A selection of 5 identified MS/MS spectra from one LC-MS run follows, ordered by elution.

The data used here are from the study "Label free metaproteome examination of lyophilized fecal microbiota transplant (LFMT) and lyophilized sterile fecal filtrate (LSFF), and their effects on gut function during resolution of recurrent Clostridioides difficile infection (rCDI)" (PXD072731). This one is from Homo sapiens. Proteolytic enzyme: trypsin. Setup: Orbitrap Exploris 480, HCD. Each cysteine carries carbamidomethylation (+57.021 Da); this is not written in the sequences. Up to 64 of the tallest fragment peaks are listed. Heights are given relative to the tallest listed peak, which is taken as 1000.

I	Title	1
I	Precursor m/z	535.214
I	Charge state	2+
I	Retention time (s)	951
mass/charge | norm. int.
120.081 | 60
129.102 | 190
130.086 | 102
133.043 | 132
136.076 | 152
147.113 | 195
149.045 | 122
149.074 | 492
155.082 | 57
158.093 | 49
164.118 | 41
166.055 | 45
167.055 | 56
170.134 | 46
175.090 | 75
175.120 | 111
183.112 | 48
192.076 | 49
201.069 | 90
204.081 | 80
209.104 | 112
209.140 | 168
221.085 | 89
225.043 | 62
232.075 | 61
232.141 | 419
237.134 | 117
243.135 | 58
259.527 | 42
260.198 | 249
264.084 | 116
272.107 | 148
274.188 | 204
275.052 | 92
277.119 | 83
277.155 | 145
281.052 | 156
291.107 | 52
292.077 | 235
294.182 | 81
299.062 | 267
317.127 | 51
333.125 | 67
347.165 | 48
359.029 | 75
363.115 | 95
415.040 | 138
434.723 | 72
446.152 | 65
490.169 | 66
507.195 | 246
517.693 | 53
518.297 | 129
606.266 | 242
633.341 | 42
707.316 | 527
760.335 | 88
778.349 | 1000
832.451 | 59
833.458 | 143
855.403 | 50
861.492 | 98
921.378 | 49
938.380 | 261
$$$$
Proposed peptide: MCATVCDGR
Est. probability: 0.99
Not ruled out: n/a
Formula: C39H68N14O15S3
Theoretical neutral mass: 1068.4151 Da
Ions assigned:
175.120,y(1)
232.141,y(2)
347.165,y(3)
507.195,y(4)
606.266,y(5)
707.316,y(6)
778.349,y(7)
938.380,y(8)
292.077,b(2)
363.115,b(3)
158.093,y(1)-NH3
490.169,y(4)-NH3
760.335,y(7)-H2O
446.152,b(4)-H2O
264.084,a(2)
204.081,int. CA-CO
232.075,int. CA
333.125,int. CAT
133.043,C(cam) immonium

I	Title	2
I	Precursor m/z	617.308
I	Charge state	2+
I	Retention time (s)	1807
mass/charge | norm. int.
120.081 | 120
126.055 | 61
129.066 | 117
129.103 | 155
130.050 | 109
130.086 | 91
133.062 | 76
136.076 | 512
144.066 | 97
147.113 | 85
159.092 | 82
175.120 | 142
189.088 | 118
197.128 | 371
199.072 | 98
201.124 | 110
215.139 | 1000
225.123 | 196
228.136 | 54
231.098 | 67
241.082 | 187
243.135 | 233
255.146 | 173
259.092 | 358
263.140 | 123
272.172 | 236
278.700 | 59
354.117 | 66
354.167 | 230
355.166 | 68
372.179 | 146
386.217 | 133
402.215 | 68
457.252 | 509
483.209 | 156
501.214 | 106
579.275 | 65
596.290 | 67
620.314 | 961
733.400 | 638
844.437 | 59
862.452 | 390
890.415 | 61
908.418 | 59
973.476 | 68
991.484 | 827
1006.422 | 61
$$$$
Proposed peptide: EIEELYANPR
Est. probability: 0.99
Not ruled out: n/a
Formula: C54H84N14O19
Theoretical neutral mass: 1232.6037 Da
Ions assigned:
175.120,y(1)
272.172,y(2)
386.217,y(3)
457.252,y(4)
620.314,y(5)
733.400,y(6)
862.452,y(7)
991.484,y(8)
243.135,b(2)
372.179,b(3)
501.214,b(4)
255.146,y(2)-NH3
844.437,y(7)-H2O
973.476,y(8)-H2O
225.123,b(2)-H2O
354.167,b(3)-H2O
483.209,b(4)-H2O
596.290,b(5)-H2O
215.139,a(2)
231.098,int. EE-CO
241.082,int. EE-H2O
259.092,int. EE
136.076,Y immonium

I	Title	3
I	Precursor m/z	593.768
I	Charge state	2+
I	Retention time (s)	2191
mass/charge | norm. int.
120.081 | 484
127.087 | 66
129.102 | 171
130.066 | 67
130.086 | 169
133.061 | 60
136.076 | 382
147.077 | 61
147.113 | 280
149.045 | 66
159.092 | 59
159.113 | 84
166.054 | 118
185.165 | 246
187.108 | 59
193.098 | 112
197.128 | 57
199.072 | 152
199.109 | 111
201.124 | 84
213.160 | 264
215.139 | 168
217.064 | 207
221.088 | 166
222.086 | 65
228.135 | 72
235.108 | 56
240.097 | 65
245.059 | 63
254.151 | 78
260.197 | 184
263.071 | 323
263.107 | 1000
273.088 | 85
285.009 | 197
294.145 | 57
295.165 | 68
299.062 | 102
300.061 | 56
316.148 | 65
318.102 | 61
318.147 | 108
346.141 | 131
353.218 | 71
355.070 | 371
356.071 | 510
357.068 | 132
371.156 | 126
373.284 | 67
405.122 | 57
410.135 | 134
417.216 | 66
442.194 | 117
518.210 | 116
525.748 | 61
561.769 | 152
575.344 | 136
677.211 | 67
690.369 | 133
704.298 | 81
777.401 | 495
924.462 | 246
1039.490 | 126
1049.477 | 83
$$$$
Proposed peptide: M(ox)DFSDSDLLK
Est. probability: 0.99
Not ruled out: n/a
Formula: C50H79N11O20S
Theoretical neutral mass: 1185.5224 Da
Ions assigned:
147.113,y(1)
260.197,y(2)
373.284,y(3)
575.344,y(5)
690.369,y(6)
777.401,y(7)
924.462,y(8)
1039.490,y(9)
263.071,b(2)
410.135,b(3)
129.102,y(1)-H2O
130.086,y(1)-NH3
199.072,b(2)-CH4SO
245.059,b(2)-H2O
346.141,b(3)-CH4SO
561.769,precursor-CH4SO^2
316.148,int. SDL
405.122,int. SDSD
120.081,F immonium

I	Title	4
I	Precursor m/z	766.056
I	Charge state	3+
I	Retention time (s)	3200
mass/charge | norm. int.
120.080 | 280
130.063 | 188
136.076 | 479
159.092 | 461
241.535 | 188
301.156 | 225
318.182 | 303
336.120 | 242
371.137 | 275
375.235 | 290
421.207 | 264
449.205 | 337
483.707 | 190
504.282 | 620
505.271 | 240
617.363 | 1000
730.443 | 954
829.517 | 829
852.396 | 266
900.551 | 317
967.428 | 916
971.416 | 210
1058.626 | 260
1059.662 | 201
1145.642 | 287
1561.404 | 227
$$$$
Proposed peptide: DSWVHGAVDPSSGTAVLLELSR
Est. probability: 0.90
Not ruled out: n/a
Formula: C100H158N28O34
Theoretical neutral mass: 2295.1495 Da
Ions assigned:
375.235,y(3)
504.282,y(4)
617.363,y(5)
730.443,y(6)
829.517,y(7)
900.551,y(8)
1058.626,y(10)
1145.642,y(11)
852.396,b(8)
967.428,b(9)
371.137,b(3)-H2O
159.092,W immonium

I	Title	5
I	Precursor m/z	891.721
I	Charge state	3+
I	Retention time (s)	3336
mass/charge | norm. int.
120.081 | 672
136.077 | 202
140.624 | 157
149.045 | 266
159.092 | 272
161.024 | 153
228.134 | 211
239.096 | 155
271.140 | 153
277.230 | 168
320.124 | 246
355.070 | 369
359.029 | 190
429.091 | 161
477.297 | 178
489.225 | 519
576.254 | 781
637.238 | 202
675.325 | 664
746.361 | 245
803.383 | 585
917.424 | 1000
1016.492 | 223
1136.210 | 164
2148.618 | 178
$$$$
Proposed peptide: FDGMWIDMNEPSSFVNGAVSPGCR
Est. probability: 0.90
Not ruled out: n/a
Formula: C115H169N31O37S3
Theoretical neutral mass: 2672.1458 Da
Ions assigned:
489.225,y(4)
576.254,y(5)
675.325,y(6)
746.361,y(7)
803.383,y(8)
917.424,y(9)
1016.492,y(10)
320.124,b(3)
637.238,b(5)
228.134,int. GAV
271.140,int. VNG
120.081,F immonium
159.092,W immonium